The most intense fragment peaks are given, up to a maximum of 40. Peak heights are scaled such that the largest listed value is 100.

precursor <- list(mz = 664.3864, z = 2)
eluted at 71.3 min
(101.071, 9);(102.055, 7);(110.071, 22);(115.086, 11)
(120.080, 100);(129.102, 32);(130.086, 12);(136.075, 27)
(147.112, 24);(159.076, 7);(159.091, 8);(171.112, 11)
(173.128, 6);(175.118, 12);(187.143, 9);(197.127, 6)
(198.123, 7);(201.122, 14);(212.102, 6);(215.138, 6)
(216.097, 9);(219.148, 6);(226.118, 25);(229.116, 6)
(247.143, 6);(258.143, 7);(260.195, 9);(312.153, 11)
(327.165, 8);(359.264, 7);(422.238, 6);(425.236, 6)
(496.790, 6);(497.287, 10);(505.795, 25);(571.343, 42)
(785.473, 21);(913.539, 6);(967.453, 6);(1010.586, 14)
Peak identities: 101.071 [immonium Q] | 120.080 [immonium F] | 129.102 [y1-H2O] | 130.086 [y1-NH3] | 147.112 [y1] | 171.112 [b2] | 187.143 [int(TI-CO)] | 197.127 [int(TI-H2O)] | 198.123 [int(PQ-CO)] | 215.138 [int(TI)] | 226.118 [int(PQ)] | 260.195 [y2] | 312.153 [int(PDV)] | 327.165 [int(PQT)] | 359.264 [y3] | 425.236 [int(IPDV)] | 496.790 [y9-H2O++] | 497.287 [y9-NH3++] | 505.795 [y9++] | 571.343 [y5] | 785.473 [y7] | 913.539 [y8] | 1010.586 [y9]
Top hit: IGFPQTIPDVLK - almost certain
Modifications: none; Theoretical neutral mass: 1326.7547 Da; Mass error: +2.6 ppm; Matched intensity: 71%; Protein: Ribosome-recycling factor, mitochondrial (mRRF1, Q8T0M6); Residues: 141-152; Termini: one end was not made by the enzyme; Residues whose order the peaks leave open: I1-G2, T6-I7, P8-D9

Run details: The sample was obtained from Drosophila melanogaster. Peptides were produced with trypsin as the protease. Fragmentation was carried out by HCD, with Q Exactive as the instrument.